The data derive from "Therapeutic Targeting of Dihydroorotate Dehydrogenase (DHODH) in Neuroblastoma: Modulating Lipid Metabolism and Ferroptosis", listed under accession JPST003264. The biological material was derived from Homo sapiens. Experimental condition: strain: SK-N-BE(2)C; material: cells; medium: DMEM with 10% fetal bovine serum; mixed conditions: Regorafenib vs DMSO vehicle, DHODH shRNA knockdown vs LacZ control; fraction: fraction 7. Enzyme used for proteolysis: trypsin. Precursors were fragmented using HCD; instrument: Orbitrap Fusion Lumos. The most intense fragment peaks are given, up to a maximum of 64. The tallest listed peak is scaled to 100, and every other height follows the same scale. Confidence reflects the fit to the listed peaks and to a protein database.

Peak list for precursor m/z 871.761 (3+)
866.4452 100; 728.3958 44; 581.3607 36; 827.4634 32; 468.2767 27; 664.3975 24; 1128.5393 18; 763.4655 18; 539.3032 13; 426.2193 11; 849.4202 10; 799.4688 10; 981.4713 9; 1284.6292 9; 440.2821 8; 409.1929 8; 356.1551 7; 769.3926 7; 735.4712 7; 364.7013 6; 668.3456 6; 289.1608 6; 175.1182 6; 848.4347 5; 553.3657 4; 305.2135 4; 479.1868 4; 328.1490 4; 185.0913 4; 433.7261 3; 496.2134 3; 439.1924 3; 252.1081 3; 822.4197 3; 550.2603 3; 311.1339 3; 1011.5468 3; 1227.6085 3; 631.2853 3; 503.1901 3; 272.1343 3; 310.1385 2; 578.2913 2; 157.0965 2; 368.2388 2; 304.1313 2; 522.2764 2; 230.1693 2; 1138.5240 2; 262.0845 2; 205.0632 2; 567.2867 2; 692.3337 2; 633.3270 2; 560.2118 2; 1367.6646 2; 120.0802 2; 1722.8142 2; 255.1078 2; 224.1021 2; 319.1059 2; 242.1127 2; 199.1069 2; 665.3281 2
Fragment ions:
| m/z | ion |
|---|---|
| 175.1182 | y1 |
| 289.1608 | y2 |
| 426.2193 | y3 |
| 539.3032 | y4 |
| 668.3456 | y5 |
| 769.3926 | y6 |
| 866.4452 | y7 |
| 433.7261 | y7 2+ |
| 981.4713 | y8 |
| 1128.5393 | y9 |
| 1227.6085 | y10 |
| 1284.6292 | y11 |
| 468.2767 | b1 |
| 581.3607 | b2 |
| 728.3958 | b3 |
| 827.4634 | b4 |
| 1011.5468 | b6 |
| 272.1343 | y2-NH3 |
| 409.1929 | y3-NH3 |
| 522.2764 | y4-NH3 |
| 848.4347 | y7-H2O |
| 849.4202 | y7-NH3 |
| 1367.6646 | y12-CH4SO |
| 1722.8142 | y16-CH4SO |
| 664.3975 | b3-CH4SO |
| 763.4655 | b4-CH4SO |
| 440.2821 | a1 |
| 553.3657 | a2 |
| 799.4688 | a4 |
| 157.0965 | internal-GV |
| 185.0913 | internal-PS |
| 199.1069 | internal-PT |
| 205.0632 | internal-M[Oxidation]G |
| 224.1021 | internal-PSG-H2O |
| 242.1127 | internal-PSG |
| 252.1081 | internal-HN |
| 262.0845 | internal-NM[Oxidation] |
| 304.1313 | internal-M[Oxidation]GV |
| 310.1385 | internal-PTE-H2O |
| 319.1059 | internal-GNM[Oxidation] |
| 328.1490 | internal-PTE |
| 356.1551 | internal-PSGN |
| 503.1901 | internal-PSGNM[Oxidation] |
| 560.2118 | internal-PSGNM[Oxidation]G |
| 578.2913 | internal-PTEIH |
| 692.3337 | internal-PTEIHN |
| 120.0802 | Imm-F |
| 305.2135 | cleaved tag |
Candidates, best first:
1) [TMTpro]-YIM[Oxidation]VPSGNM[Oxidation]GVFDPTEIHNR (almost certain, 99%)
Modifications: a TMTpro tag on the N-terminus, oxidation on M3 and oxidation on M9 | Elemental formula: C108[13C]7H178N28[15N]2O35S2 | Monoisotopic mass: 2612.2688 Da | Intensity explained: 91% | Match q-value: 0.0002 | Protein: Protein cornichon homolog 4 (CNIH4, Q9P003) | Observed mass: 2612.261 Da | Residues whose order the peaks leave open: P5-S6, G7-M9